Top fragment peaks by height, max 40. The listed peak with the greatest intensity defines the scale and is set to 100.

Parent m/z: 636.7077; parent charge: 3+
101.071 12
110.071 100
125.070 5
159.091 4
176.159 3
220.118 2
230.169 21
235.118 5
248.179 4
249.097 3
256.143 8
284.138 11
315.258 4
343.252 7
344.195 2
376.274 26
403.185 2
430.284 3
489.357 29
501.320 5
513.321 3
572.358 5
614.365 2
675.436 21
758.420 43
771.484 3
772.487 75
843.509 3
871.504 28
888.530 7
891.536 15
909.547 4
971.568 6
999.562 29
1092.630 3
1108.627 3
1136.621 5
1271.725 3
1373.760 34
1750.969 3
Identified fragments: 376.274 is y1 +K[TMT6plex] | 489.357 is y2 +L | 675.436 is y3 +W | 772.487 is y4 +P | 909.547 is y5 +H | 343.252 is b1 +[TMT6plex]-I | 430.284 is b2 +S | 501.320 is b3 +A | 572.358 is b4 +A | 758.420 is b6 +DA | 871.504 is b7 +L | 999.562 is b8 +Q | 1136.621 is b9 +H | 315.258 is a1 | 843.509 is a7 | 971.568 is a8 | 1108.627 is a9 | 235.118 is int HP | 256.143 is int PW-28 | 284.138 is int PW | 101.071 is imm. Q | 110.071 is imm. H | 159.091 is imm. W | 230.169 is tag ion
Assignment: [TMT6plex]-ISAADALQHPWLK[TMT6plex] [99%]
Chemical formula: C83[13C]8H144N20[15N]2O22
Calculated monoisotopic mass: 1907.1035 Da
Mass error: -1.1 ppm
Bonds covered: 11 of 12
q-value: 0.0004
Observed mass: 1907.101 Da
Residues the ladder does not order: D5-A6

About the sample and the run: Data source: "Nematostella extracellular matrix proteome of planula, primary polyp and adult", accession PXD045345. The biological source of the sample is Nematostella vectensis. Conditions of this sample: material: decellularized mesoglea (extracellular matrix). Digest: trypsin. MS instrument: Q Exactive.